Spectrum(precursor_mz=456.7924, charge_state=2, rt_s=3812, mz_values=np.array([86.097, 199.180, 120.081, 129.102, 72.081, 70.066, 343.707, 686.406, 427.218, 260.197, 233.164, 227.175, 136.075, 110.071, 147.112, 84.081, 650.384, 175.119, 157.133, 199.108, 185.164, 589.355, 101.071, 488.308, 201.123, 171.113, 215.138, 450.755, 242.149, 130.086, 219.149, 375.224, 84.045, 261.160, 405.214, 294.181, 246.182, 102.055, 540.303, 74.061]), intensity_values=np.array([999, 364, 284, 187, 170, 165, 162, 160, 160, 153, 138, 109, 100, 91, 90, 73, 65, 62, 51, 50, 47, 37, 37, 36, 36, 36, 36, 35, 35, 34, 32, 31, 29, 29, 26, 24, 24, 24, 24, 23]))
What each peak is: {"147.112": "y1+", "260.197": "y2+", "375.224": "y3+", "488.308": "y4+", "589.355": "y5+", "686.406": "y6+", "343.707": "y6++", "227.175": "b2+", "129.102": "y1-H2O+", "130.086": "y1-NH3+", "199.180": "a2+", "171.113": "internal PT-CO", "199.108": "internal PT", "215.138": "internal TI", "427.218": "internal PTID", "540.303": "internal PTIDL", "70.066": "imm. P", "74.061": "imm. T", "84.081": "imm. K-NH3", "86.097": "imm. L/I"}
ID: LLPTIDLK
Chance of being right: 0.99
Modified residues: none
Explained intensity: 69%
Cleavages seen: 6 of 7
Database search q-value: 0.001
Order not fixed by the main ion series: none

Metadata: Origin (species): Nasonia vitripennis. The proteins had been digested by trypsin. Mass spectrometer used: Q Exactive HF.